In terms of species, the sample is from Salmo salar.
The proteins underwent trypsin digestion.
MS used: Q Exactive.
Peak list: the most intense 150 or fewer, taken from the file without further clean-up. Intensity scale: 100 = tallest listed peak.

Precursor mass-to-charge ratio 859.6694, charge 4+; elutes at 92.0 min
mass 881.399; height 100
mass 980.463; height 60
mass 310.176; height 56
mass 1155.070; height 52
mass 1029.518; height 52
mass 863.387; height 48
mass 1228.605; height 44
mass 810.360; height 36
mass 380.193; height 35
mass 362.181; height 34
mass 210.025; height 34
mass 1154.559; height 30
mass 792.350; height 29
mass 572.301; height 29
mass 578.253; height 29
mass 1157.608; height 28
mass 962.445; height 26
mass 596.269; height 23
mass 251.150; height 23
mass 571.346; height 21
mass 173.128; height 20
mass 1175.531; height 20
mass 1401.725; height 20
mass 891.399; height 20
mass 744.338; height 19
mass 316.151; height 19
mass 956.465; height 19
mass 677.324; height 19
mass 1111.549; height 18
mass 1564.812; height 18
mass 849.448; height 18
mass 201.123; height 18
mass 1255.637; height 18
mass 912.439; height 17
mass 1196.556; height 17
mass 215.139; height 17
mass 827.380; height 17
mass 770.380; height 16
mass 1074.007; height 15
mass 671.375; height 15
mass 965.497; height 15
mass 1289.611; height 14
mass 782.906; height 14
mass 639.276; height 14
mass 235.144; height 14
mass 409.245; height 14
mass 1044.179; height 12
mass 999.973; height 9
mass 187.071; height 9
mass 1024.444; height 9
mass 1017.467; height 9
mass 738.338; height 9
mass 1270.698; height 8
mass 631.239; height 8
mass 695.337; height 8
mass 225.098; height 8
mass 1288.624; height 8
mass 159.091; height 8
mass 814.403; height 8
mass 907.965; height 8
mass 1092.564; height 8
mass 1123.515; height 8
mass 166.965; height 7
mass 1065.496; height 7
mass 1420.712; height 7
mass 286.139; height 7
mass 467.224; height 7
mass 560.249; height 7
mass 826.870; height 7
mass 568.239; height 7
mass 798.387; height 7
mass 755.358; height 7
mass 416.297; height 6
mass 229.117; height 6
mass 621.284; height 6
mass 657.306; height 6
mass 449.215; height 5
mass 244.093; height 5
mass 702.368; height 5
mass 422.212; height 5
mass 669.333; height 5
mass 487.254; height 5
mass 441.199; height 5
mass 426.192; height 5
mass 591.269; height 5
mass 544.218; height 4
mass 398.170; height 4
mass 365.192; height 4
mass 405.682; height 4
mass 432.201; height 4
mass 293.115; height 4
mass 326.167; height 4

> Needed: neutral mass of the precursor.
Evaluating 4 × (m/z − 1.00728) gives 3434.648 Da.

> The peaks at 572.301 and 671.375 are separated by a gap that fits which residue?
Difference 99.074, in line with valine (V) (residue mass 99.068).

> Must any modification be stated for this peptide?
Yes, namely deamidation on N14.

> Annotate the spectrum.
y2 = 310.176 | y3 = 409.245 | y4 = 572.301 | y5 = 671.375 | y8 = 1029.518 | y9 = 1157.608 | y10 = 1270.698 | y11 = 1401.725 | y12 = 1564.812 | y12^2 = 782.906 | y14^2 = 907.965 | y15^2 = 965.497 | y17^2 = 1111.549 | y18^2 = 1155.070 | y18^3 = 770.380 | y19^2 = 1228.605 | y23^2 = 1420.712 | b3 = 380.193 | b4 = 467.224 | b5 = 596.269 | b6 = 695.337 | b7 = 810.360 | b7^2 = 405.682 | b8 = 881.399 | b8^2 = 441.199 | b9 = 980.463 | b3-18 = 362.181 | b4-18 = 449.215 | b5-18 = 578.253 | b6-18 = 677.324 | b7-18 = 792.350 | b8-18 = 863.387 | b8-18^2 = 432.201 | b9-18 = 962.445 | b11-18 = 1196.556 | a2 = 215.139 | internal DA = 187.071 | internal EV-28 = 201.123 | internal HS = 225.098 | internal EV = 229.117 | internal LH = 251.150 | internal VDA = 286.139 | internal YE = 293.115 | internal SEV = 316.151 | internal FSY = 398.170 | internal KDDK = 487.254

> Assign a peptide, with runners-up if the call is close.
ELHSEVDAVFSYEN(deam)HLYMIKDDKVYVYK
Reliability: 90%
Could also be: ELHSEVDAVFSYENHLYMIKDDKVYVYK isolated at M+1 5%

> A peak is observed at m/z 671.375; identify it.
m/z 671.375 is y5: the last 5 residues (VYVYK), charge 1+.

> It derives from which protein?
Hemopexin (hpxa, A0A1S3PQV6), residues 304 to 331.